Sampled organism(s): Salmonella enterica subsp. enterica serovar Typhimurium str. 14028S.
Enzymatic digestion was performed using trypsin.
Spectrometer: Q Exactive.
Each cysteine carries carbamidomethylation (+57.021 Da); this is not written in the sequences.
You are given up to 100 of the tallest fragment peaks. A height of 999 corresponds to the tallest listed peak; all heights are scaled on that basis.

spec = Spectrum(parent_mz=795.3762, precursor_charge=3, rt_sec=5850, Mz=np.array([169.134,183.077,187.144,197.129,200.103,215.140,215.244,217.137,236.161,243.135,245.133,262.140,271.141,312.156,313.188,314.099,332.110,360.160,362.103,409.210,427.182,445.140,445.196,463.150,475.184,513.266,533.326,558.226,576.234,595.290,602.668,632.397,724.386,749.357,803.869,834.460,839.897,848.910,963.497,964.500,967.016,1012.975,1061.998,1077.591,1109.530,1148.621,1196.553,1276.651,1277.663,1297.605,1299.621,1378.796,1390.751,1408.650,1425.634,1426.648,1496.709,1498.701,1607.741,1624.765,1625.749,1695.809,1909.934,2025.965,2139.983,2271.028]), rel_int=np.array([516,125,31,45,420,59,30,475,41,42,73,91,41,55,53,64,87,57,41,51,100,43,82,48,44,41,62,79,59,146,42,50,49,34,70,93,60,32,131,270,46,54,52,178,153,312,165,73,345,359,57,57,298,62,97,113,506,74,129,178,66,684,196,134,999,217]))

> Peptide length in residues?
Length: 21 residues.

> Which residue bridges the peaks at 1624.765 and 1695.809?
Observed difference: 71.044. Matching residue: alanine (A). Residue mass: 71.037.

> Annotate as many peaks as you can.
262.140: y2 +DK | 409.210: y3 +F | 595.290: y4 +W | 1109.530: y9 | 1196.553: y10 +S | 1297.605: y11 +T | 1496.709: y13 +AQ | 1624.765: y14 +Q | 1695.809: y15 +A | 1909.934: y17 +TI | 1012.975: y18++ +D | 2139.983: y19 +D | 2271.028: y20 +M | 245.133: b2 +LM | 360.160: b3 +D | 475.184: b4 +D | 576.234: b5 +T | 1061.998: b19++ | 1408.650: y12-NH3 | 1607.741: y14-NH3 | 803.869: y14-H2O++ | 839.897: y15-NH3++ | 558.226: b5-H2O | 217.137: a2 | 187.144: internal TI-CO | 197.129: internal TI-H2O | 215.140: internal TI | 271.141: internal AQA | 314.099: internal DDT-H2O | 332.110: internal DDT | 362.103: internal MDD | 445.196: internal DDTI | 463.150: internal MDDT

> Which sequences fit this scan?
LMDDTIAQAQTSGEAEKWFDK
ID confidence: 0.99
Likely also present: AQIEALESDVSTVVK, 2+, precursor 794.93. Ions: 200.103: b2 | 313.188: b3 | 513.266: b5 | 632.397: y6 | 834.460: y8 | 963.497: y9